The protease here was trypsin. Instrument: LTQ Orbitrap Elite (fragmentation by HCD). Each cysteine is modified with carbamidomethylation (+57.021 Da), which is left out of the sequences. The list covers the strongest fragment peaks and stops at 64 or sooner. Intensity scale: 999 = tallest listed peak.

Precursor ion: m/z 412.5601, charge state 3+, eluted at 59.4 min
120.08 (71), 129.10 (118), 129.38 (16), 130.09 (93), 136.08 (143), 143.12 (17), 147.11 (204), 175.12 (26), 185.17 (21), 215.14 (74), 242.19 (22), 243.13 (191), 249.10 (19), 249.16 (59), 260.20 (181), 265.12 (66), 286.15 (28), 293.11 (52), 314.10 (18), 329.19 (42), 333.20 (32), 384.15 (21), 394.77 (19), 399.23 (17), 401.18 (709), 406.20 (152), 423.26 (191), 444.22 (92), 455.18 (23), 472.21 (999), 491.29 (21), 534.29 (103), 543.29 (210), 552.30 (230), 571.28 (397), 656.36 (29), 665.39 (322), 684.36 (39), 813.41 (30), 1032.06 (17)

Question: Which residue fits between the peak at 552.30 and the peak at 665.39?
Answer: The interval measures 113.09 and matches leucine or isoleucine (L/I), residue mass 113.08.

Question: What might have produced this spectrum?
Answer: REDAVLEYLK
Probability correct: 99%
Other contenders: none in contention

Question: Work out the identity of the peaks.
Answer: 129.10 [y1-H2O] | 130.09 [y1-NH3] | 136.08 [imm(Y)] | 147.11 [y1] | 215.14 [internal-LE-CO] | 242.19 [y2-H2O] | 243.13 [internal-LE] | 260.20 [y2] | 265.12 [internal-EY-CO] | 286.15 [b2] | 293.11 [internal-EY] | 333.20 [y5 2+] | 384.15 [b3-NH3] | 401.18 [b3] | 406.20 [internal-LEY] | 423.26 [y3] | 444.22 [a4] | 455.18 [b4-NH3] | 472.21 [b4] | 534.29 [y4-H2O] | 543.29 [a5] | 552.30 [y4] | 571.28 [b5] | 665.39 [y5] | 684.36 [b6] | 813.41 [b7]

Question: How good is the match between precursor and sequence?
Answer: We calculate m/z 412.5592, so the error is +2.2 ppm.

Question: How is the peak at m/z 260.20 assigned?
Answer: At m/z 260.20 the ion is y2, which denotes the last 2 residues (LK), charge 1+.